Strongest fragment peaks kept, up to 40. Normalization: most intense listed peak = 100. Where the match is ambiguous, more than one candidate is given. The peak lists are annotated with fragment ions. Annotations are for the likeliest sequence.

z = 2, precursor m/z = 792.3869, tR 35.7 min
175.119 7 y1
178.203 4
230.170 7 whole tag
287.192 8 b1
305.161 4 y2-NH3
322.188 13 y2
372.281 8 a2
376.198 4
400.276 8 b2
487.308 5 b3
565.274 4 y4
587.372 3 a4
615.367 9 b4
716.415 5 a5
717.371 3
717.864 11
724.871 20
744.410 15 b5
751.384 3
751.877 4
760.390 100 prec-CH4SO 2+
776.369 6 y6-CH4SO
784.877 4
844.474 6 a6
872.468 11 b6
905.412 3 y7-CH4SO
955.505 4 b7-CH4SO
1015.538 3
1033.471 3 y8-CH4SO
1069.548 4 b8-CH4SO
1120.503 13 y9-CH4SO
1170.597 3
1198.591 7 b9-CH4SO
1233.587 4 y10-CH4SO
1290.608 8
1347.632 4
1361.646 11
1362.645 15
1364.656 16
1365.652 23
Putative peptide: (+229.16)-GISQEQM(+15.99)NEFR (prob. 99%)
Elemental formula: C63[13C]4H107N18[15N]O23S | Share of listed intensity explained: 65% | Bonds covered: 9 of 10 | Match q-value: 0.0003

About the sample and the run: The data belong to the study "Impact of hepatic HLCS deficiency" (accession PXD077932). The sample derives from Mus musculus. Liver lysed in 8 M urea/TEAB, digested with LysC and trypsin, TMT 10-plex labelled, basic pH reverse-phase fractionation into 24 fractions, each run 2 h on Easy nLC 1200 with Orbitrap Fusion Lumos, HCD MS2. Sample details: run type: fraction series; material: liver; genotype: Hlcs floxed; time: 24 h fasted; tmt mix: eGFP-injected control and iCre-injected Hlcs liver knockout; fraction: 10. The enzyme used for digestion was trypsin. The spectra come from Orbitrap Fusion Lumos, and fragmentation was by HCD.